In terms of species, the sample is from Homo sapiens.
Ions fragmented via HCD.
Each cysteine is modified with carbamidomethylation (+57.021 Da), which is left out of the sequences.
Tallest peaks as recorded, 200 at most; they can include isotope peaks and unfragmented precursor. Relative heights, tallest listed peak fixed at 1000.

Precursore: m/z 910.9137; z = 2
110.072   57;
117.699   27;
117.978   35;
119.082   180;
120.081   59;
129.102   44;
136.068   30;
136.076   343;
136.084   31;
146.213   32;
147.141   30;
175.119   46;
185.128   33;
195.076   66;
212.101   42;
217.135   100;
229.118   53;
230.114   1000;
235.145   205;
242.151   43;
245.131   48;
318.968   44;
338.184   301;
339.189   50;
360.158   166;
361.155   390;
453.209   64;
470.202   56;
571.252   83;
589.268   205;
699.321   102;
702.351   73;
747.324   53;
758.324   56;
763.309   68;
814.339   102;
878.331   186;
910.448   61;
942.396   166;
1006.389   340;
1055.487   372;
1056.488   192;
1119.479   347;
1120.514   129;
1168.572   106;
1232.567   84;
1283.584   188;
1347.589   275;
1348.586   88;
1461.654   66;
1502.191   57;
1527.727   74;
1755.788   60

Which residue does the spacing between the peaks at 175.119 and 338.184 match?
The gap amounts to 163.065; the matching residue is tyrosine (Y) at residue mass 163.063.

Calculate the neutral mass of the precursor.
From (m/z − 1.00728) × 2 we get 1819.813 Da.

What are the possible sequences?
TQMLDILQDYM(+15.99)DYR (high)

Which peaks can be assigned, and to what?
175.119	y1
338.184	y2
453.209	y3
763.309	y5
878.331	y6
1006.389	y7
1119.479	y8
1232.567	y9
1347.589	y10
230.114	b2
361.155	b3
589.268	b5
702.351	b6
814.339	y6-CH4SO
942.396	y7-CH4SO
1055.487	y8-CH4SO
1168.572	y9-CH4SO
1283.584	y10-CH4SO
1527.727	y12-CH4SO
212.101	b2-H2O
571.252	b5-H2O
217.135	int ML-CO
229.118	int LD
242.151	int LQ
245.131	int ML
360.158	int MLD
136.076	imm(Y)
339.189	y2 13C
1056.488	y8-CH4SO 13C
1348.586	y10 13C